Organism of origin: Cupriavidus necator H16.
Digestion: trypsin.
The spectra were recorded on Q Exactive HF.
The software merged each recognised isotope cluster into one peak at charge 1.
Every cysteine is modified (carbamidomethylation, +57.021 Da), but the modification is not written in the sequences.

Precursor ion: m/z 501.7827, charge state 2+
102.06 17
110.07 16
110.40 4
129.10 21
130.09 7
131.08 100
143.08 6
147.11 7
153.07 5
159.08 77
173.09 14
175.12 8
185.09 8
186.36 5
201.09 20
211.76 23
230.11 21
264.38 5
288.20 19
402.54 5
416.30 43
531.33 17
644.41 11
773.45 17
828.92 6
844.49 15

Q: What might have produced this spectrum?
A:
- SAAEIDIRK, probability 99%

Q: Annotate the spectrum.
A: immonium E 102.06, y1-18 129.10, y1-17 130.09, a2 131.08, internal-AA 143.08, y1 147.11, b2 159.08, internal-AE-28 173.09, internal-AE 201.09, b3 230.11, y3 416.30, y4 531.33, y5 644.41, y6 773.45, y7 844.49

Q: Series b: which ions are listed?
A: b2 and b3.

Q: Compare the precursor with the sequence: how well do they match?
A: Error in ppm: +0.3 (calculated m/z 501.7826).

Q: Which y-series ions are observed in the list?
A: y1, y3, y4, y5, y6 and y7.